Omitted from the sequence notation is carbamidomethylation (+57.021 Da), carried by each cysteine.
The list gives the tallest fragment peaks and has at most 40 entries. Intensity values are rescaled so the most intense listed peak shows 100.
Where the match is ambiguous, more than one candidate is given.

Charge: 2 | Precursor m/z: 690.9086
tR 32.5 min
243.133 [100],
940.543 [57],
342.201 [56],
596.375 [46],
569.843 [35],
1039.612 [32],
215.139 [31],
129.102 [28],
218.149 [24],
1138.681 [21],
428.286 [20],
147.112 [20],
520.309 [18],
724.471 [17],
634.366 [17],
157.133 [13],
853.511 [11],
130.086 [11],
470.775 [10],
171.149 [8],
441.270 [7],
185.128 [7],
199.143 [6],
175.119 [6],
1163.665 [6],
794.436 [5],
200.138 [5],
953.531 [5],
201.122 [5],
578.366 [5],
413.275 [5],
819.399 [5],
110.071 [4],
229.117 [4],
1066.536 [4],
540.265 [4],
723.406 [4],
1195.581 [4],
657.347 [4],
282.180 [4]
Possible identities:
- IEVVSEKPAPIAK (confidence 0.99)
Elemental formula: C63H109N15O19 | Matched intensity: 94% | Cleavages seen: 10 of 12
Fragment annotation:
y1 147.112
y2 218.149
y4 428.286
y6 596.375
y7 724.471
y8 853.511
y9 940.543
y9^2 470.775
y10 1039.612
y10^2 520.309
y11 1138.681
y11^2 569.843
y12^2 634.366
b2 243.133
b3 342.201
b4 441.270
b6 657.347
b9 953.531
b11 1163.665
y1-18 129.102
y1-17 130.086
y2-18 200.138
y2-17 201.122
a2 215.139
a4 413.275
int. IA-28 157.133
int. VV-28 171.149
int. IA 185.128
int. VV 199.143
int. EV 229.117
int. API 282.180

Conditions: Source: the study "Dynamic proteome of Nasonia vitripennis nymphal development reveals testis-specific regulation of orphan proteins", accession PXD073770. The biological source of the sample is Nasonia vitripennis. Digestion of the proteins employed trypsin. Note that the instrument was Q Exactive HF.